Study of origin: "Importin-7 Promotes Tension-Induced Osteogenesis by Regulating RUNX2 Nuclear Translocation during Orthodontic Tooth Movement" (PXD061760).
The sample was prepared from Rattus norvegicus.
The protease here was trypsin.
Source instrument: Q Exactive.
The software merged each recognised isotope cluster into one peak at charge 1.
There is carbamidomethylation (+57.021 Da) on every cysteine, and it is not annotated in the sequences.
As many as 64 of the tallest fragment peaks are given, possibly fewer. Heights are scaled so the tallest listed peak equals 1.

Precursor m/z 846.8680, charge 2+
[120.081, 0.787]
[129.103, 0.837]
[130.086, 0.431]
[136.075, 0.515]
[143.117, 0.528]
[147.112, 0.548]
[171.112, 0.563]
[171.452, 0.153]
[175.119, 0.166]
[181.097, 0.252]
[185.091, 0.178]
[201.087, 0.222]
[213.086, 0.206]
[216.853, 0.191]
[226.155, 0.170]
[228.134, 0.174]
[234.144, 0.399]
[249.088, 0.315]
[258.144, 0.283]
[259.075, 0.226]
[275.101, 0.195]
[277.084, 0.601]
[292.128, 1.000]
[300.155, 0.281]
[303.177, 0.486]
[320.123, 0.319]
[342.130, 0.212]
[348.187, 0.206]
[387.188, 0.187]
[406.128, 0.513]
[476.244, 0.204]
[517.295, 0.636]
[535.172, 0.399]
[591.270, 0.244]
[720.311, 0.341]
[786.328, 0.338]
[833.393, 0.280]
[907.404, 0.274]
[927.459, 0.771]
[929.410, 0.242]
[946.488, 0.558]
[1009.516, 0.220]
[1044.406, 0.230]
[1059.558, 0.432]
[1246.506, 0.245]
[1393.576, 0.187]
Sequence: VAEFTTDLMEEEEK with a sodium ion in place of a proton (+21.982 Da); the site is not settled
Estimated confidence: tentative, 40%
Observed mass: 1691.721 Da
Peak identities: imm F = 120.081, y1-H2O = 129.103, y1-NH3 = 130.086, a2 = 143.117, y1 = 147.112, b2 = 171.112, y2-H2O = 258.144, b3 = 300.155, y3-H2O = 387.188, b7 = 786.328, y7 = 907.404, y8 = 1044.406, y10 = 1246.506, y11 = 1393.576